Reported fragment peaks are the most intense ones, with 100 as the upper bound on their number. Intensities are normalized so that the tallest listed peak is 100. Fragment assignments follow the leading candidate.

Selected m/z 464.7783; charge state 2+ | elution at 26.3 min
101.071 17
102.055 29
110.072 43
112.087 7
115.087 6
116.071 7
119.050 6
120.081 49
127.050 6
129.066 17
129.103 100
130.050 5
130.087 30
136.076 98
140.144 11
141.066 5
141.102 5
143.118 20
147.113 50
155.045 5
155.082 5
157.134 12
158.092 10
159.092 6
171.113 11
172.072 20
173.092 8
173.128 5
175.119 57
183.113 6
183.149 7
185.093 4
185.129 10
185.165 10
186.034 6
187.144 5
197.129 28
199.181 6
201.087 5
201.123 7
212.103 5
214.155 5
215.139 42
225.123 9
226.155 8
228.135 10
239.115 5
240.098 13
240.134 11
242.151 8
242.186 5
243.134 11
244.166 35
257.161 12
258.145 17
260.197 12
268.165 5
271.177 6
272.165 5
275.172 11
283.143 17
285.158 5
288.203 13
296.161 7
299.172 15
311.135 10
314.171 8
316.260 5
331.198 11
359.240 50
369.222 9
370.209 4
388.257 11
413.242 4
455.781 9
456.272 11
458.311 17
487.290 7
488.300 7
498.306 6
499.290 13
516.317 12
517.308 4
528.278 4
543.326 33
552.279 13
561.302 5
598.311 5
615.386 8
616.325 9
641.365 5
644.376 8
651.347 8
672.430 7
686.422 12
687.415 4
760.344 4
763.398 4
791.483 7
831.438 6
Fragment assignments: y1 +K at 147.113, y2 +Q at 275.172, y3 +I at 388.257, y4 +Q at 516.317, y5 +V at 615.386, y6 +A at 686.422, b2 +EL at 243.134, b3 +A at 314.171, b4 +V at 413.242, y1-H2O at 129.103, y1-NH3 at 130.087, y2-H2O at 257.161, y2-NH3 at 258.145, y4-H2O at 498.306, y4-NH3 at 499.290, b2-H2O at 225.123, b3-H2O at 296.161, a1 at 102.055, a2 at 215.139, AVQ internal at 299.172, QIQ internal at 370.209, imm(Q) at 101.071
Putative IDs:
1) ELAVQIQK (very high, 99%)
Modified residues: none
Chemical formula: C41H73N11O13
Monoisotopic mass: 927.5389 Da
Matched intensity: 31%
Bond coverage: 6 of 7
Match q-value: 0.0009
Source protein: Eukaryotic initiation factor 4A-III (EIF4A3, P38919)
Protein's organism: Homo sapiens
Measured neutral mass: 927.542 Da

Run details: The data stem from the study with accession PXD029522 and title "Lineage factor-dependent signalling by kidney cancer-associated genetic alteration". Sampled organism(s): Homo sapiens. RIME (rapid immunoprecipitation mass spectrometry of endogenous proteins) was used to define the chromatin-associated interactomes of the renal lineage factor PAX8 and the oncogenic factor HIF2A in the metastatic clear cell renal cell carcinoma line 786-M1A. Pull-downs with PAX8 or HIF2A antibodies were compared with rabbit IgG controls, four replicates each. Conditions of this sample: material: cells; health: clear cell renal cell carcinoma; treatment: anti-PAX8 pull-down. The protease here was trypsin. The instrument in this experiment was Q Exactive; ions were fragmented by HCD.